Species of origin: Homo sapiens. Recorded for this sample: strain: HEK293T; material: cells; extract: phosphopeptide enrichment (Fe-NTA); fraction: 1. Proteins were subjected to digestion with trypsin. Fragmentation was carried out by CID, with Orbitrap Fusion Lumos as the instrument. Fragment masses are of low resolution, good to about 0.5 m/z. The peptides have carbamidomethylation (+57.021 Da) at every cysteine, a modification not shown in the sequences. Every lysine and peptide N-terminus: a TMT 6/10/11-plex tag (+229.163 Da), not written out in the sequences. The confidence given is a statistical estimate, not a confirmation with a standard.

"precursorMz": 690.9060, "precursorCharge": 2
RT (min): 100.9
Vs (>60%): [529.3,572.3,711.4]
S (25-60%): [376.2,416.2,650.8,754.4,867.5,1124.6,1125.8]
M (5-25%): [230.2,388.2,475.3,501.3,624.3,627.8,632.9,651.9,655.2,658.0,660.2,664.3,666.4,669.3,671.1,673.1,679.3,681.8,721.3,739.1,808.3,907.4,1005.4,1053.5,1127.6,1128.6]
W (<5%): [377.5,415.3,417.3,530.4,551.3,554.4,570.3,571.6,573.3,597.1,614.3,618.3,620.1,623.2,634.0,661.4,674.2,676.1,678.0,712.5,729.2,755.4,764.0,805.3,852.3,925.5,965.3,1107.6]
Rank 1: WLIS[Phospho]PVK
ID confidence: 0.99
Chemical formula: C58[13C]8H108N11[15N]2O16P; Explained intensity: 62%; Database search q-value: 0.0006; Precursor neutral mass: 1379.797 Da
Ion assignments:
376.2  y1
388.2  a1
416.2  b1
417.3  b1 isotope
475.3  y2
501.3  a2
529.3  b2
530.4  b2 isotope
554.4  y3-H2O
572.3  y3
573.3  y3 isotope
614.3  a3
624.3  b3-H2O
681.8  p-H2O++
711.4  b4-H3PO4
712.5  b4-H3PO4 isotope
754.4  y5-H3PO4
755.4  y5-H3PO4 isotope
808.3  b5-H3PO4
852.3  y5
867.5  y6-H3PO4
907.4  b6-H3PO4
1005.4  b6